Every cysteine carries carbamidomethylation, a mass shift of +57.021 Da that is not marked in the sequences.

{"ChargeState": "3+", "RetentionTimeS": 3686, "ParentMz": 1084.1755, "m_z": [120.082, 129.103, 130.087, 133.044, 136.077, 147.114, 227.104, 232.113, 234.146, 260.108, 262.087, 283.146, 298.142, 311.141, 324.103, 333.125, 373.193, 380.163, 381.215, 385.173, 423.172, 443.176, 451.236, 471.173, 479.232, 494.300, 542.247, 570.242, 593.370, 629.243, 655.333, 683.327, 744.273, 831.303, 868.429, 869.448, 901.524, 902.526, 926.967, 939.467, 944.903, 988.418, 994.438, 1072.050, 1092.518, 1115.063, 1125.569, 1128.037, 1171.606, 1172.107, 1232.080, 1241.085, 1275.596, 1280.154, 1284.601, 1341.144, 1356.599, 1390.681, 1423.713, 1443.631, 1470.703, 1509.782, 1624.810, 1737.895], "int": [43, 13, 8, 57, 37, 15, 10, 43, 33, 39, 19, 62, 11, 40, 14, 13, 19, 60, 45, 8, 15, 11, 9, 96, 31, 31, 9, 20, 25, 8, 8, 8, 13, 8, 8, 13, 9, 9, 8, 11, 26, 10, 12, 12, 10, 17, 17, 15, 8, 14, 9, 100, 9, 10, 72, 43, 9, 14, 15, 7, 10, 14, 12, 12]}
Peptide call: FYCVLSPEASEDDLN(deam)RLDSVACDVLFSK, highly likely, 90%
PTMs: deamidation on N15
Chemical formula: C141H216N34O50S2
Precursor mass error: +6.2 ppm
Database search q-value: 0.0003
Residues whose order the peaks leave open: F1-Y2, P7-E8, S10-D12, R16-D18, S19-V20, C22-D23
Annotated peaks:
  147.114 y1+
  234.146 y2+
  381.215 y3+
  494.300 y4+
  593.370 y5+
  868.429 y7+
  939.467 y8+
  1125.569 y10+
  1509.782 y13+
  1624.810 y14+
  1737.895 y15+
  869.448 y15++
  926.967 y16++
  1092.518 y19++
  1128.037 y20++
  1241.085 y22++
  1284.601 y23++
  1341.144 y24++
  1390.681 y25++
  1470.703 y26++
  311.141 b2+
  471.173 b3+
  570.242 b4+
  683.327 b5+
  129.103 y1-H2O+
  130.087 y1-NH3+
  1232.080 y22-H2O++
  1275.596 y23-H2O++
  283.146 a2+
  443.176 a3+
  542.247 a4+
  655.333 a5+
  227.104 internal-PE
  232.113 internal-CV-CO
  260.108 internal-CV
  298.142 internal-PEA
  324.103 internal-YC
  373.193 internal-CVL
  385.173 internal-SPEA
  423.172 internal-YCV
  629.243 internal-PEASED
  120.082 immonium F
  133.044 immonium C(cam)
  136.077 immonium Y

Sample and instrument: Digestion of the proteins employed trypsin. Spectra were acquired by HCD fragmentation; the instrument was Orbitrap Exploris 480.